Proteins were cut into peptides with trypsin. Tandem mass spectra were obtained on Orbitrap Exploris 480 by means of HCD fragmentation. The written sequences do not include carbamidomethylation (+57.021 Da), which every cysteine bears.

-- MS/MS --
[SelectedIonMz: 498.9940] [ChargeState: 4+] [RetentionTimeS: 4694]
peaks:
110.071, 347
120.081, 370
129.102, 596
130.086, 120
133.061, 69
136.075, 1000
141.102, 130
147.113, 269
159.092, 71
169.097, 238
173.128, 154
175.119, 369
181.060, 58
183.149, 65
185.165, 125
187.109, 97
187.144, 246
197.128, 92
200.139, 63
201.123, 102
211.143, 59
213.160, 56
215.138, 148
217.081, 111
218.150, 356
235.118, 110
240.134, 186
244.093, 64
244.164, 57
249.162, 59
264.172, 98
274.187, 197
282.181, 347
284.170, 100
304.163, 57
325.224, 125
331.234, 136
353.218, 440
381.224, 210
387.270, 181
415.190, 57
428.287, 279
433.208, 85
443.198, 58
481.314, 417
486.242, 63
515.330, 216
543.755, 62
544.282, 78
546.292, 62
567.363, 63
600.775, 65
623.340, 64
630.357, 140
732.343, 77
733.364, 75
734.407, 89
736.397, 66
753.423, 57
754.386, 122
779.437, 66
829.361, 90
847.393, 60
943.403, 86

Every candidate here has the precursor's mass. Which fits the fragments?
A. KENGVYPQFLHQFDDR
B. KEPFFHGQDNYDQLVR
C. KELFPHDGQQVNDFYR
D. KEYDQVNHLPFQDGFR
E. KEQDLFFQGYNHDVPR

B, sequence KEPFFHGQDNYDQLVR.

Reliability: very strong
Assignments: 110.071: imm(H), 120.081: imm(F), 136.075: imm(Y), 169.097: b3-H2O 2+, 175.119: y1, 240.134: b2-H2O, 274.187: y2, 387.270: y3, 486.242: b8 2+, 515.330: y4, 543.755: b9 2+, 600.775: b10 2+, 630.357: y5